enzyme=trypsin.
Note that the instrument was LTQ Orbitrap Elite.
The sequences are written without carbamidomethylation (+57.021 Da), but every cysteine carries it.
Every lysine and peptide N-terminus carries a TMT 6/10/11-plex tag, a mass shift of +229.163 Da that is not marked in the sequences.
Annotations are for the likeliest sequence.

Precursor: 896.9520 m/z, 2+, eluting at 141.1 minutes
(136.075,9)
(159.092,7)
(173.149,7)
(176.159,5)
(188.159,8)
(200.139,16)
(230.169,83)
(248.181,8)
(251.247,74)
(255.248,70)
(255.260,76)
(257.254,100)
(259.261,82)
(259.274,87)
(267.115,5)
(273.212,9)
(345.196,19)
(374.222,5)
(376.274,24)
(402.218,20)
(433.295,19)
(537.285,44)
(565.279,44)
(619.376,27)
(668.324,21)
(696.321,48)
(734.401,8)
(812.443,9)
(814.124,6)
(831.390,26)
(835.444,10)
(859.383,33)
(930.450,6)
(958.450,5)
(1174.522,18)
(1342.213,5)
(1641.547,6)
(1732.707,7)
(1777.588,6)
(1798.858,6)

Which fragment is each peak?
y1 (376.27) | y2 (433.30) | y3 (619.38) | y4 (734.40) | y5 (835.44) | b1 (345.20) | b2 (402.22) | b3 (565.28) | b4 (696.32) | b5 (859.38) | b6 (958.45) | b8 (1174.52) | a2 (374.22) | a3 (537.29) | a4 (668.32) | a5 (831.39) | a6 (930.45) | immonium Y (136.08) | immonium W (159.09) | cleaved tag (230.17)

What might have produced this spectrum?
N(+0.98)GYMYVTDWGK
How sure: almost certain, 99%
Competing matches: none